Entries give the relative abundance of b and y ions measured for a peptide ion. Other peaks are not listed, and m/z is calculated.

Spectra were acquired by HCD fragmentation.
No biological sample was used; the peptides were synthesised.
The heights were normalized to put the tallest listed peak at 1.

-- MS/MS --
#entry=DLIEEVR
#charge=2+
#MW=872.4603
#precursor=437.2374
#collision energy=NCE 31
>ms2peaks
175.1190:0.21[y_1] 229.1183:0.34[b_2] 274.1874:0.20[y_2] 323.1819:0.03[y_5^2] 403.2299:0.28[y_3] 471.2449:0.01[b_4] 532.2725:0.98[y_4] 645.3566:1.00[y_5] 758.4407:0.01[y_6]

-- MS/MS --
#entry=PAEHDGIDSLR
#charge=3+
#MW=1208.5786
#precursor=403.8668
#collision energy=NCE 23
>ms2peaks
169.0972:0.04[b_2] 175.1190:0.08[y_1] 188.1212:0.01[y_3^2] 218.1030:0.19[b_4^2] 245.6346:0.03[y_4^2] 275.6164:0.39[b_5^2] 288.2030:0.05[y_2] 298.1397:0.02[b_3] 302.1767:0.03[y_5^2] 304.1272:0.41[b_6^2]
360.6692:0.15[b_7^2] 375.2350:0.29[y_3] 388.2009:0.04[y_7^2] 418.1827:0.23[b_8^2] 435.1987:0.09[b_4] 456.7303:0.16[y_8^2] 461.6987:0.03[b_9^2] 490.2620:1.00[y_4] 521.2516:0.11[y_9^2] 550.2256:0.03[b_5]
556.7702:0.68[y_10^2] 603.3461:0.11[y_5] 607.2471:0.21[b_6] 660.3675:0.22[y_6] 720.3311:0.02[b_7] 775.3945:0.09[y_7] 912.4534:0.01[y_8] 922.3901:0.01[b_9]

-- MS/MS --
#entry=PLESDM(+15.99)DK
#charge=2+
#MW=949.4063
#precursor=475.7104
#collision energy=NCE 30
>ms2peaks
147.1128:0.21[y_1] 211.1441:0.43[b_2] 262.1397:0.04[y_2] 340.1867:0.10[b_3] 409.1751:0.14[y_3] 542.2457:0.04[b_5] 611.2341:0.39[y_5] 740.2767:1.00[y_6] 853.3608:0.85[y_7]

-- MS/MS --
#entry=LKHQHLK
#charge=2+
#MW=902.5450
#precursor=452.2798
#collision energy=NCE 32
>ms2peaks
147.1128:1.00[y_1] 242.1863:1.00[b_2] 395.7378:0.80[y_6^2] 507.3038:0.33[b_4] 644.3627:0.41[b_5] 662.3733:0.21[y_5] 790.4683:0.16[y_6]

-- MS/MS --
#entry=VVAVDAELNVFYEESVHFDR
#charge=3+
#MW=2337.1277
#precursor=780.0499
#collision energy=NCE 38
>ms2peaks
175.1190:0.37[y_1] 199.1441:1.00[b_2] 270.1812:0.54[b_3] 290.1459:0.10[y_2] 437.2143:0.19[y_3] 574.2732:0.29[y_4] 673.3416:0.08[y_5] 760.3737:0.27[y_6] 889.4163:0.26[y_7] 1018.4589:0.38[y_8]
1181.5222:0.44[y_9] 1328.5906:0.71[y_10] 1427.6591:0.16[y_11] 1541.7019:0.12[y_12] 1654.7860:0.03[y_13]